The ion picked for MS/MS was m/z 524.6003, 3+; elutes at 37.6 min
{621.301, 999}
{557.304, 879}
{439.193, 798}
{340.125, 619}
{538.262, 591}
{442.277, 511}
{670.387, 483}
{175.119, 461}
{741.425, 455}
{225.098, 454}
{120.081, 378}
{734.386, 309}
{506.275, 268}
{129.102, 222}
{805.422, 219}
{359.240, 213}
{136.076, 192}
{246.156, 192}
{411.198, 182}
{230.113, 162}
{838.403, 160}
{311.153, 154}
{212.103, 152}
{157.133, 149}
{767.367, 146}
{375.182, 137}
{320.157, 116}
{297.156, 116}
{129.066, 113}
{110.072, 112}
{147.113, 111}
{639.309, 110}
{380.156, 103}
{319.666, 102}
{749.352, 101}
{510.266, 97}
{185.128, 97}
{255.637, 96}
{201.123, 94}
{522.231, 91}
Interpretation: SHDVVTQALDM(ox)LAR
How sure: 0.99
Alternative assignments: none
Molecular formula: C65H110N20O23S | Theoretical neutral mass: 1570.7773 Da | Error: +1.1 ppm | Share of listed intensity explained: 86% | Source protein: Glutamate synthase [NADPH] large chain (gltB, B6EKZ4) | Position in protein: 34-47 | Precursor neutral mass: 1570.779 Da | Stretches of unproven order: S1-H2
Assigned peaks: 175.119 [y1] | 246.156 [y2] | 359.240 [y3] | 506.275 [y4] | 621.301 [y5] | 311.153 [y5++] | 734.386 [y6] | 805.422 [y7] | 225.098 [b2] | 340.125 [b3] | 439.193 [b4] | 538.262 [b5] | 639.309 [b6] | 320.157 [b6++] | 767.367 [b7] | 838.403 [b8] | 442.277 [y4-CH4SO] | 557.304 [y5-CH4SO] | 670.387 [y6-CH4SO] | 741.425 [y7-CH4SO] | 749.352 [b7-H2O] | 375.182 [b7-H2O++] | 411.198 [a4] | 510.266 [a5] | 157.133 [int(AL-CO)] | 185.128 [int(AL)] | 201.123 [int(VT)] | 212.103 [int(TQ-H2O)] | 230.113 [int(TQ)] | 110.072 [imm. H]

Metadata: This one is from Aliivibrio salmonicida LFI1238. Sample conditions: strain: LFI1238; medium: minimal medium with 1% beta-chitin as sole carbon source; time: mid-exponential phase. Proteins were proteolysed with trypsin. The peptide ions were fragmented by HCD; the mass spectrometer was Q Exactive.